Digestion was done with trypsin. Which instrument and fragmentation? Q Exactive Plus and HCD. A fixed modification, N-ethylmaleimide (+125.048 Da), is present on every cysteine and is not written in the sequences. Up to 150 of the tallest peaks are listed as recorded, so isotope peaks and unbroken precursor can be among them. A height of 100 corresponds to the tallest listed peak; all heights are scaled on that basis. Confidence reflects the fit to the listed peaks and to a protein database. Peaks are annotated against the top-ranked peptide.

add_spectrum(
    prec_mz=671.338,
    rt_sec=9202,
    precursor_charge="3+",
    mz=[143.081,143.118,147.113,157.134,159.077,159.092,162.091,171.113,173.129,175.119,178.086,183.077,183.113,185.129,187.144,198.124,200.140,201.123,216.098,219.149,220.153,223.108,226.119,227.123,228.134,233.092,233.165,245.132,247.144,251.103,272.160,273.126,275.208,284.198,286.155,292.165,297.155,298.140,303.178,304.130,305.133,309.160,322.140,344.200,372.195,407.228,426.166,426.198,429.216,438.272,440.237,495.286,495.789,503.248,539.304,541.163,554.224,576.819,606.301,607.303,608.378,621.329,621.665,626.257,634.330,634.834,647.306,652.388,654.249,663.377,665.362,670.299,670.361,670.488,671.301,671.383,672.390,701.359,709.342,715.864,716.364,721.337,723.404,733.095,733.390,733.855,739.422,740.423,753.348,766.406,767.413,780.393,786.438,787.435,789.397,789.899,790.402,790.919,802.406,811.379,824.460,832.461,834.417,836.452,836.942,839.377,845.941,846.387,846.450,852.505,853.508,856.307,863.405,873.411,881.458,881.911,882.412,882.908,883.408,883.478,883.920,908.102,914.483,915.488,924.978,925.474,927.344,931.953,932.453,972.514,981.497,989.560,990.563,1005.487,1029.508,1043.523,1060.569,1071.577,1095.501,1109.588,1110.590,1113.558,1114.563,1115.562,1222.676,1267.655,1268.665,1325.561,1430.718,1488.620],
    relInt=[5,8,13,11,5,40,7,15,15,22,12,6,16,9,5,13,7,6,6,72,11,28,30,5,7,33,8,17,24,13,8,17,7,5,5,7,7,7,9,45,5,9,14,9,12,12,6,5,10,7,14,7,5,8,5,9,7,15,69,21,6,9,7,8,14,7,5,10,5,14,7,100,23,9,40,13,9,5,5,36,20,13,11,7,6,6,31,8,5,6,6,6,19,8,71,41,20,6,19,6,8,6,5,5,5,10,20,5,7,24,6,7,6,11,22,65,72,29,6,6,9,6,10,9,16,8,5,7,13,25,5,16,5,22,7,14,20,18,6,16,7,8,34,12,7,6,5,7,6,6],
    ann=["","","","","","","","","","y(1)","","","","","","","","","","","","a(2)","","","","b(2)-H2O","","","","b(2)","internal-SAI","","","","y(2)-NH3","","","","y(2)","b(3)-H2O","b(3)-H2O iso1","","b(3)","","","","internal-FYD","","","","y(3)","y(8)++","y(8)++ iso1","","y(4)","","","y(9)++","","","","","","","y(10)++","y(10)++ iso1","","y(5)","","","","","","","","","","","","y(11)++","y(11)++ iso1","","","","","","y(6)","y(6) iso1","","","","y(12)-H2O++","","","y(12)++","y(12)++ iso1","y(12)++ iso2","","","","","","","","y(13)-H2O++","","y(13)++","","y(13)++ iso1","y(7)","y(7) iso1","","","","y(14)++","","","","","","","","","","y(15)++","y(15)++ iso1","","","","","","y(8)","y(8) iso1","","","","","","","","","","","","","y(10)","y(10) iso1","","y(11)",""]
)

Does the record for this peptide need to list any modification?
No reportable modification.

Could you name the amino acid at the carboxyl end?
Arginine, written R.

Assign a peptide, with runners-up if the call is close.
YSAIFYDYHLSLVHQR (very high)

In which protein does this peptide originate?
Rho GTPase activating protein at 18B, isoform C (RhoGAP18B, Q9VWL7), residues 894 to 909 (not unique: other genes encoding it, 1).

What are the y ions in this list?
y1, y2, y3, y4, y5, y6, y7, y8, y9, y10, y11, y12, y13, y14 and y15.

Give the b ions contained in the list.
b2 and b3.

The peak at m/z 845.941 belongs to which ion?
The annotation at m/z 845.941 is y(13)++, which stands for the last 13 residues (IFYDYHLSLVHQR), charge 2+.